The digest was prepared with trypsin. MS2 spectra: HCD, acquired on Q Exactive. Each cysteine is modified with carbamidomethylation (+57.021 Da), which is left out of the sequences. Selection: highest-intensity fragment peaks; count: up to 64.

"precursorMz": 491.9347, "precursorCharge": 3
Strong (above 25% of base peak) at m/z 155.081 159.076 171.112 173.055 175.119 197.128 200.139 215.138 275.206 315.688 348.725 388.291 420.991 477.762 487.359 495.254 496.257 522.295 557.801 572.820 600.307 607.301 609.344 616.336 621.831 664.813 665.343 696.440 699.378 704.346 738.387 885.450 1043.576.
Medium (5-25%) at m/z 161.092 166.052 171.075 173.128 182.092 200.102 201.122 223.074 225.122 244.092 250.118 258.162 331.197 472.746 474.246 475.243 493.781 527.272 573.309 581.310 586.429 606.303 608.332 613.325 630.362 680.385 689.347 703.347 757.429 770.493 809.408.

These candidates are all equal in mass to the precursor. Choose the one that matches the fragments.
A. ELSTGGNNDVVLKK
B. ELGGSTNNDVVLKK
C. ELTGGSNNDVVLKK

A.

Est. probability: 0.99
Peak assignments: a(2) (215.138), b(2)-H2O (225.122), y(2) (275.206), y(3) (388.291), y(4) (487.359), y(9)²⁺ (493.781), y(10)²⁺ (522.295), y(11)²⁺ (572.820), y(5) (586.429), y(12)²⁺ (616.336), y(10) (1043.576)